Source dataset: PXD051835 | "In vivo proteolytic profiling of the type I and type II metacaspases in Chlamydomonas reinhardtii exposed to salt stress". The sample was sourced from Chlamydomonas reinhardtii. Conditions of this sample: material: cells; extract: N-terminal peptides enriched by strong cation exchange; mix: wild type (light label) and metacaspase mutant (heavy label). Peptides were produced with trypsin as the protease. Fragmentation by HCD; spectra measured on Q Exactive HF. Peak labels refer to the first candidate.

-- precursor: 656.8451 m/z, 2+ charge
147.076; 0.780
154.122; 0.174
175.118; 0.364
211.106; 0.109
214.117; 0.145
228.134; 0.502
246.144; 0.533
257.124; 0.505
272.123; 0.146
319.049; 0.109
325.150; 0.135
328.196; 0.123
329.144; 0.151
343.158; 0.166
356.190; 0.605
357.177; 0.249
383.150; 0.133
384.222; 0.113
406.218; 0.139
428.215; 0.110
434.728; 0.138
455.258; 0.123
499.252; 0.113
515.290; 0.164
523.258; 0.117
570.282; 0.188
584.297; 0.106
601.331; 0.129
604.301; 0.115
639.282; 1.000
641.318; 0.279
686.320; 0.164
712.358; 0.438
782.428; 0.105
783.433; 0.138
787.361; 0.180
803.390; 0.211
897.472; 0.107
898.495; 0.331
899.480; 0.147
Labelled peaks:
m/z 147.076: y1 +Q
m/z 246.144: y2 +V
m/z 601.331: y6
m/z 228.134: b2 +VQ
m/z 357.177: b3 +E
m/z 428.215: b4 +A
m/z 499.252: b5 +A
m/z 570.282: b6 +A
m/z 641.318: b7 +A
m/z 712.358: b8 +A
m/z 356.190: y3-H2O
m/z 584.297: y6-NH3
m/z 211.106: b2-NH3
m/z 214.117: internal AAA
m/z 257.124: internal GAQ
m/z 272.123: internal EAA
m/z 329.144: internal QEA
m/z 343.158: internal EAAA
Plausible peptides:
* VQEAAAAAVGAQVQ (99%)
Modified residues: none
Cleavages seen: 9 of 13
Source protein: Essential protein Yae1 N-terminal domain-containing protein (CHLRE_09g388245v5, A0A2K3DDW9)
Taxon: Chlamydomonas reinhardtii
Observed mass: 1311.676 Da